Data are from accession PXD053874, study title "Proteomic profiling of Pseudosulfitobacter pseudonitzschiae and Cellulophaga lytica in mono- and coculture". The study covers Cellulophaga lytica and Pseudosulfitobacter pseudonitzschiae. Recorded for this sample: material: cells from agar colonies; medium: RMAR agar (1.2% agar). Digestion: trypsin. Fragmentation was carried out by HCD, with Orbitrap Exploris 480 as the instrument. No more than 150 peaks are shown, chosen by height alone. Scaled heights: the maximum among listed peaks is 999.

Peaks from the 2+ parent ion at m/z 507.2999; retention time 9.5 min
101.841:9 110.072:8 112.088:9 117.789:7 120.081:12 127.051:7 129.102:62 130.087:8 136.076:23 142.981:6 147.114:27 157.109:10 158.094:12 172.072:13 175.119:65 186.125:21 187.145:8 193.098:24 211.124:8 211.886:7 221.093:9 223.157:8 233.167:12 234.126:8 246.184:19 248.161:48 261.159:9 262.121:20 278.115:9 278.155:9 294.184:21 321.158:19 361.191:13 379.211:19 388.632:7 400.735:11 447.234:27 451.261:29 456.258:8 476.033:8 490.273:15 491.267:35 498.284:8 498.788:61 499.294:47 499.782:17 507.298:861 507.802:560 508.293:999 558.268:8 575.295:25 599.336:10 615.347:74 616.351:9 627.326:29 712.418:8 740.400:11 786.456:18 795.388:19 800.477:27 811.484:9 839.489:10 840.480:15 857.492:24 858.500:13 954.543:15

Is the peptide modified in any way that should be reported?
No, none to report.

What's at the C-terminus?
Residue: arginine (R).

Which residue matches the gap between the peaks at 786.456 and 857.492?
Measured gap 71.036 versus residue mass 71.037: a match to alanine (A).

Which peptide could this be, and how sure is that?
RAAAQEIVR [0.99]

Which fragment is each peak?
175.119  y1
786.456  y7
857.492  y8
498.284  b5
627.326  b6
740.400  b7
839.489  b8
157.109  y1-H2O
158.094  y1-NH3
840.480  y8-NH3
211.124  b2-NH3
712.418  a7
811.484  a8
498.788  p-NH3(2+)
507.298  p(2+)
112.088  R-NH3 immonium
499.294  p-NH3(2+) iso1
507.802  p(2+) iso1
858.500  y8 iso1

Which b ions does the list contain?
b5, b6, b7 and b8.

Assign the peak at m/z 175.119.
For m/z 175.119, the assignment is y1: the last residue (R), charge 1+.

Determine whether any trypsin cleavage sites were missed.
Cleavage was missed after R1, for a total of 1.

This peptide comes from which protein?
Translation initiation factor IF-2 (infB, F0RCH9, Cellulophaga lytica), residues 96 to 104.